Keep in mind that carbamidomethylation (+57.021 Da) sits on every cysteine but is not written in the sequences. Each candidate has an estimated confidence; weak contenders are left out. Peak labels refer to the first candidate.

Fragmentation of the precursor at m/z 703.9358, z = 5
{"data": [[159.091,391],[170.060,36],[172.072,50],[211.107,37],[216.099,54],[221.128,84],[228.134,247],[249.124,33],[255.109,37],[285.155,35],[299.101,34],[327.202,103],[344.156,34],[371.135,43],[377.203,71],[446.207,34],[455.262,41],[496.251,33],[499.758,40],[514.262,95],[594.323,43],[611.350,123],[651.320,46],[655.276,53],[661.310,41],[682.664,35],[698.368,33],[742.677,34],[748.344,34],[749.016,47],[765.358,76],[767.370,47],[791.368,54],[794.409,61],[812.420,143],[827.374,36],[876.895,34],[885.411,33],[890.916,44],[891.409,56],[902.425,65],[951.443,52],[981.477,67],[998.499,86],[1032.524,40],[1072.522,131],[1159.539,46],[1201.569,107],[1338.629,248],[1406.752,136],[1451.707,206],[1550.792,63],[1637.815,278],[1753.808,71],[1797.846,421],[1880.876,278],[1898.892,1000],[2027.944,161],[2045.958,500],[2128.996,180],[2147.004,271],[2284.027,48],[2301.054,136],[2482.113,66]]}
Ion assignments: y16 (1898.892); y17 (2045.958); y15 (1797.846); immonium W (159.091); y14 (1637.815); y16-18 (1880.876); y18 (2147.004); y11 (1338.629); b2 (228.134); y12 (1451.707); y18-18 (2128.996); y17-18 (2027.944); b7 (812.420); y20-17 (2301.054); y9 (1072.522); b5 (611.350); y10 (1201.569); b3 (327.202); y4 (514.262); b8 (998.499); y6 (765.358); y3 (377.203); b8-17 (981.477); y7 (902.425); y13 (1550.792); b7-18 (794.409); y15-17(2+) iso1 (891.409); int(NT) (216.099); int(GN) (172.072); y5 (651.320); y20(2+) (1159.539); y15-17(2+) (890.916); b5-17 (594.323); y11-17(2+) (661.310); b4 (455.262); b8(2+) (499.758); b2-17 (211.107); int(QK[Formyl]) (285.155); y17(3+) (682.664); y6-17 (748.344); int(AGNT) (344.156); y4-18 (496.251); y4-17(2+) (249.124)
Top candidate: LNVQK[Formyl]SNWEAGNTFTCSVLHEGLHNHHTEK [0.90]
PTMs: formylation on K5 | Formula: C151H227N47O49S | Error: -0.3 ppm | Cleavages seen: 22 of 29 | Observed mass: 3514.643 Da | Residues the ladder does not order: L1-N2, S6-N7, E9-A10, G11-N12, G22-L23, T28-K30

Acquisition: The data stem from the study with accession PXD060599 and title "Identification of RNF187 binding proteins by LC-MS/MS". organism=Homo sapiens. The sample was digested using trypsin. Which instrument? Orbitrap Fusion Lumos. Note that fragments of known charge are reported as if singly charged.